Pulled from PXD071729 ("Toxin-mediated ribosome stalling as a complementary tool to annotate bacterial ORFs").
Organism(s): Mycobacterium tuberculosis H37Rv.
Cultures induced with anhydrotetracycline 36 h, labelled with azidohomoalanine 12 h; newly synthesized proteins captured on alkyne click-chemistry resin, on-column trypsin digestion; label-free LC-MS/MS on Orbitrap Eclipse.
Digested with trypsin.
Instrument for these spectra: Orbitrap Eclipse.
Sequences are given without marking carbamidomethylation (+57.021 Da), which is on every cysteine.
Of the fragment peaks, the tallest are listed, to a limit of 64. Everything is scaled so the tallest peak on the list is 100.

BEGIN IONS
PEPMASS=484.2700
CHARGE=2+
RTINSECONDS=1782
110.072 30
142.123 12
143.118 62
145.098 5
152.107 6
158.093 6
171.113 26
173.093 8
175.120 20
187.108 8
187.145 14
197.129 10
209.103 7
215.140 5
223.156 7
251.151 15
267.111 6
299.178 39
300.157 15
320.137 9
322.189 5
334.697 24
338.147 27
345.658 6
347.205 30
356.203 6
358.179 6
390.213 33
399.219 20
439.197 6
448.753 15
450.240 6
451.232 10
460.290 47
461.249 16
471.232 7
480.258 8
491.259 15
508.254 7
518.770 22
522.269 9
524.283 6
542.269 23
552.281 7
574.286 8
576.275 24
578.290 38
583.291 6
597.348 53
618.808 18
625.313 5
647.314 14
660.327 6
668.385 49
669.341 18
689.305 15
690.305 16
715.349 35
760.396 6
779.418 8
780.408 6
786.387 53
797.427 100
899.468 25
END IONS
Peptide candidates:
1) AVEAHLATR (99%)
Modified residues: none | Chemical formula: C41H70N14O13 | Precursor mass error: +0.8 ppm | Matched intensity: 59% | Cleavages seen: 7 of 8 | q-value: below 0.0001 | Protein: 3-isopropylmalate dehydrogenase (leuB, P9WKK9) | Position in protein: 310-318 | Observed mass: 966.525 Da | Residues the ladder does not order: A7-T8
Interpreted peaks: y1 = 175.12, y3 = 347.21, y4 = 460.29, y5 = 597.35, y5++ = 299.18, y6 = 668.39, y6++ = 334.70, y7 = 797.43, y7++ = 399.22, y8++ = 448.75, b2 = 171.11, b3 = 300.16, b5 = 508.25, y1-NH3 = 158.09, y7-H2O = 779.42, y7-NH3 = 780.41, y7-H2O++ = 390.21, a2 = 143.12, a5 = 480.26, internal AT-CO = 145.10, internal AT = 173.09, internal AH = 209.10, internal HL-CO = 223.16, internal HL = 251.15, internal EAH-H2O = 320.14, internal AHL = 322.19, internal EAH = 338.15, internal EAHL = 451.23, immonium H = 110.07
Probable co-eluting peptide: QRADAM[Oxidation]LADAQSR/3 at m/z 483.57, with b3 = 356.20, y4 = 461.25, b4 = 471.23, b5 = 542.27, y5 = 576.28, y6 = 647.31, b6 = 689.31, y7 = 760.40